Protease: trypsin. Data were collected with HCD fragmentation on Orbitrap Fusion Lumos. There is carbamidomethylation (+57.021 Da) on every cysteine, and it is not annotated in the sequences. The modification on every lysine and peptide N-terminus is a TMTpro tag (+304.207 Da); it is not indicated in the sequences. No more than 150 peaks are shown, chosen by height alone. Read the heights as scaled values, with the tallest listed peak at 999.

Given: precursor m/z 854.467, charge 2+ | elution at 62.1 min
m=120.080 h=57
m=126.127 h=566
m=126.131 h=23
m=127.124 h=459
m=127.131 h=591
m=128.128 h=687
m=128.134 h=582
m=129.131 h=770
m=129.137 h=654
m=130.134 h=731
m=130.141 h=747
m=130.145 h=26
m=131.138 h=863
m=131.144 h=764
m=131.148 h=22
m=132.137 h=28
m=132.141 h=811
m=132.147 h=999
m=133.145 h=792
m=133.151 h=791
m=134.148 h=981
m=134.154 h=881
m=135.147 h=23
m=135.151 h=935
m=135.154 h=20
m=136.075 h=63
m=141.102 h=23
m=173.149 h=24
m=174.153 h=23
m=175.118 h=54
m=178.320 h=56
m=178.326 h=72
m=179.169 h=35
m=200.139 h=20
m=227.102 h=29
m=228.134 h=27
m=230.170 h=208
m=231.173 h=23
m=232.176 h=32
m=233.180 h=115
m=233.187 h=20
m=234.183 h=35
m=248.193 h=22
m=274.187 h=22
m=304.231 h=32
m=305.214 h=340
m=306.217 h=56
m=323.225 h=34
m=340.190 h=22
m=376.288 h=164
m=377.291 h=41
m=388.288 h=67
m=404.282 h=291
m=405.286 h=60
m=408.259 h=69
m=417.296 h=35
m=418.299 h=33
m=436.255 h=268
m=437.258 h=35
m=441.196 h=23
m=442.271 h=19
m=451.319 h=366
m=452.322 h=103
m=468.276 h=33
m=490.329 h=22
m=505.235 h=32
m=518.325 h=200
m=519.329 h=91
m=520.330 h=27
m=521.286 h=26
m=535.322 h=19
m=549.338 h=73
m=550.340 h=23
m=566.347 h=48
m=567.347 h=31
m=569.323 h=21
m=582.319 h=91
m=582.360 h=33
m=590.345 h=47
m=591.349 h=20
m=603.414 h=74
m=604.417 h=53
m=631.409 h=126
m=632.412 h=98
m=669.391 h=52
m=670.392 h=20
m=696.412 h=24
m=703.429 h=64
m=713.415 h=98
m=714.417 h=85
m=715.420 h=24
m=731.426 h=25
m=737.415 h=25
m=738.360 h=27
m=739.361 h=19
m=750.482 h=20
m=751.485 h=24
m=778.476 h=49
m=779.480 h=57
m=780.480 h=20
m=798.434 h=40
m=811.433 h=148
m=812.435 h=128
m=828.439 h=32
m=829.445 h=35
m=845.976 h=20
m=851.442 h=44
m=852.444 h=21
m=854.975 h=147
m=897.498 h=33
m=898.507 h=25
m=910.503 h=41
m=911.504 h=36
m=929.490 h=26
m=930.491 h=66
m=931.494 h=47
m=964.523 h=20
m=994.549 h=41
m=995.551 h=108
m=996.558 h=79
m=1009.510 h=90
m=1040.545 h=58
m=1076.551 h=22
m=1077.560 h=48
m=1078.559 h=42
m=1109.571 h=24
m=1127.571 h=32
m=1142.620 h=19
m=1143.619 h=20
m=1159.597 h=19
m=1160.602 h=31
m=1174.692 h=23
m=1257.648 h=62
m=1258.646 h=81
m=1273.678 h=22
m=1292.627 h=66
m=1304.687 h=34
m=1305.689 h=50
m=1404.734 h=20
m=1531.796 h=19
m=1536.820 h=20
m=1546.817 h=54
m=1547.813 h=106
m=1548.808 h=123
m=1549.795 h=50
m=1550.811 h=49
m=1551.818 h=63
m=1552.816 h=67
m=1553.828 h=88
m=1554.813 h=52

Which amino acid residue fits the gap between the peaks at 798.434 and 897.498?
The separation is 99.064, consistent with valine (V) at residue mass 99.068.

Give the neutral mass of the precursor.
(m/z − 1.00728) × 2 = 1706.919 Da.

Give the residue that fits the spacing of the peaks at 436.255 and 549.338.
The gap is 113.083, which matches leucine or isoleucine (L/I), residue mass 113.084.

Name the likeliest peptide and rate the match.
MIFDVESMK
Conf.: 99%

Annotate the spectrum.
451.319 is y1, 582.360 is y2, 669.391 is y3, 798.434 is y4, 897.498 is y5, 1159.597 is y7, 436.255 is b1, 549.338 is b2, 696.412 is b3, 811.433 is b4, 910.503 is b5, 408.259 is a1, 120.080 is immonium F, 305.214 is intact tag, 126.127 is reporter ion, 126.131 is reporter ion, 127.124 is reporter ion, 127.131 is reporter ion, 128.128 is reporter ion, 128.134 is reporter ion, 129.131 is reporter ion, 129.137 is reporter ion, 130.134 is reporter ion, 130.141 is reporter ion, 130.145 is reporter ion, 131.138 is reporter ion, 131.144 is reporter ion, 131.148 is reporter ion, 132.137 is reporter ion, 132.141 is reporter ion, 132.147 is reporter ion, 133.145 is reporter ion, 133.151 is reporter ion, 134.148 is reporter ion, 134.154 is reporter ion, 135.147 is reporter ion, 135.151 is reporter ion, 135.154 is reporter ion, 306.217 is intact tag 13C, 437.258 is b1 13C, 452.322 is y1 13C, 550.340 is b2 13C, 670.392 is y3 13C, 812.435 is b4 13C, 898.507 is y5 13C, 911.504 is b5 13C
Probably mixed in: VNLFTDFDK/2 at m/z 853.98, with 518.325 is b2, 566.347 is y2, 631.409 is b3, 713.415 is y3, 778.476 is b4, 828.439 is y4, 929.490 is y5, 994.549 is b6, 1076.551 is y6